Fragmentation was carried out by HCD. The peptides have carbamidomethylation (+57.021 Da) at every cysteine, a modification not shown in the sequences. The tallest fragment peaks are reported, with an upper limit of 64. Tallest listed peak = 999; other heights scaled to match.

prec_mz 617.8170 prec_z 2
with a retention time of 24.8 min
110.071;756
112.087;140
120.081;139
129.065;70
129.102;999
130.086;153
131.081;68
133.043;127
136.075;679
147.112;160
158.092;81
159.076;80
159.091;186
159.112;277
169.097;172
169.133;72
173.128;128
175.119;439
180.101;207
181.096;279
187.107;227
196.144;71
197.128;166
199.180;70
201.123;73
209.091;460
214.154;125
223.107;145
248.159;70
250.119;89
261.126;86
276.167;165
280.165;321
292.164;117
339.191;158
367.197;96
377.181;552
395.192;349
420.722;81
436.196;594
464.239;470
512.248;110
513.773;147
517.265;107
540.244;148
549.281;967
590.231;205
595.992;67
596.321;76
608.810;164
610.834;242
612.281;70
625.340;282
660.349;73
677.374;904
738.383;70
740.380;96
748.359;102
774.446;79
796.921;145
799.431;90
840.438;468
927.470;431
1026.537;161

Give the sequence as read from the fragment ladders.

The neutral mass calculated from the precursor m/z 617.8170 and charge 2+ is 1233.619 Da.

y-ion ladder, read starting at the C-terminus, from H2O plus a proton (19.018):
y1 175.119: +156.101 = R
y2 276.167: +101.048 = T
y3 436.196: +160.029 = C(+57.02)
y4 549.281: +113.085 = L/I
y5 677.374: +128.093 = K
y6 840.438: +163.064 = Y
y7 927.470: +87.032 = S
y8 1026.537: +99.067 = V
The gap from the last y ion to the whole peptide (MH+) is 208.09, which corresponds to a gap that fits A + H (order open)

Reading from the N-terminal end, the b series starts at a proton (1.007):
b2 209.091: +208.084 = a gap that fits A + H (order open)
b4 395.192: +186.101 = a gap that fits S + V (order open)
b? 799.431: +404.239 = a stretch of undetermined residues
From the last b ion to the whole peptide (MH+, less water): 417.19 = a stretch of undetermined residues

Combined: [gap 208.084]VSYKLCTR. These steps give only the mass of each gap. L is written for L/I.

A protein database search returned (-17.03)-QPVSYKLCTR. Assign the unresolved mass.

208.084 = (-17.03)-QP (calculated 208.085)
Peptide mass: 1233.618 Da (calculated).

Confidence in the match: 99%
Fragment annotation: Imm-R-NH3 at 112.09 | Imm-C(cam) at 133.04 | Imm-Y at 136.08 | y1-NH3 at 158.09 | internal-VS-CO at 159.11 | internal-VS-H2O at 169.10 | internal-PV-CO at 169.13 | y1 at 175.12 | a2 at 181.10 | internal-VS at 187.11 | internal-PV at 197.13 | b2 at 209.09 | y2 at 276.17 | a3 at 280.17 | internal-YK at 292.16 | y5^2+ at 339.19 | a4 at 367.20 | b4-H2O at 377.18 | b4 at 395.19 | y6^2+ at 420.72 | y3 at 436.20 | y7^2+ at 464.24 | y8^2+ at 513.77 | b5-H2O at 540.24 | y4 at 549.28 | precursor-H2O^2+ at 608.81 | y5-NH3 at 660.35 | y5 at 677.37 | b7 at 799.43 | y6 at 840.44 | y7 at 927.47 | y8 at 1026.54